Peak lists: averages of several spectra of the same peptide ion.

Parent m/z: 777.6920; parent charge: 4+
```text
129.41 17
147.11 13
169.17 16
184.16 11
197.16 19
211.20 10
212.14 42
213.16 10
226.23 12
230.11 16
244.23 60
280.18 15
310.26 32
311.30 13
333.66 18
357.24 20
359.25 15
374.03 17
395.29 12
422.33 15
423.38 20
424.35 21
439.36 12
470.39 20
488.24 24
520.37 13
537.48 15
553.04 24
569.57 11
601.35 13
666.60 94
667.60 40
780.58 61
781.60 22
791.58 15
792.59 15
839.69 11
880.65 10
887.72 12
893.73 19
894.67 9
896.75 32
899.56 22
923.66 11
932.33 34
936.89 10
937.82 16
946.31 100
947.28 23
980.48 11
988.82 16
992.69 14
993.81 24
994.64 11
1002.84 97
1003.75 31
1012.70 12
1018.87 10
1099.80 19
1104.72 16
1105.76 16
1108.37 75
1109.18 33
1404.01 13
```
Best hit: NDEELGKLLSGVTIAHGGVLPNINPVLLPK
Posterior probability: 0.99
Mods: none
Molecular formula: C140H235N37O42
Monoisotopic mass: 3106.7390 Da
Share of listed intensity explained: 61%
Residues the ladder does not order: N1-D2, G6-L8, S10-H16, P21-N22
Peak assignments:
```text
129.41 17 unassigned
147.11 13 y1
169.17 16 unassigned
184.16 11 unassigned
197.16 19 unassigned
211.20 10 unassigned
212.14 42 b2-H2O
213.16 10 unassigned
226.23 12 y2-H2O
230.11 16 b2
244.23 60 y2
280.18 15 unassigned
310.26 32 unassigned
311.30 13 unassigned
333.66 18 unassigned
357.24 20 y3
359.25 15 b3
374.03 17 unassigned
395.29 12 unassigned
422.33 15 unassigned
423.38 20 unassigned
424.35 21 unassigned
439.36 12 unassigned
470.39 20 y4
488.24 24 b4
520.37 13 unassigned
537.48 15 unassigned
553.04 24 y10++
569.57 11 y5
601.35 13 b5
666.60 94 y6
667.60 40 y6 13C
780.58 61 y7
781.60 22 y7 13C
791.58 15 unassigned
792.59 15 unassigned
839.69 11 b16++
880.65 10 unassigned
887.72 12 b18-H2O++
893.73 19 y8
894.67 9 y8 13C
896.75 32 b18++
899.56 22 b8
923.66 11 unassigned
932.33 34 unassigned
936.89 10 unassigned
937.82 16 unassigned
946.31 100 b19++
947.28 23 unassigned
980.48 11 unassigned
988.82 16 unassigned
992.69 14 unassigned
993.81 24 b20-H2O++
994.64 11 unassigned
1002.84 97 b20++
1003.75 31 unassigned
1012.70 12 b9
1018.87 10 unassigned
1099.80 19 unassigned
1104.72 16 y10
1105.76 16 unassigned
1108.37 75 b22++
1109.18 33 unassigned
1404.01 13 unassigned
```

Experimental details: organism=Zea mays. Fragmentation: HCD. MS2 resolution: low (0.5 m/z tolerance).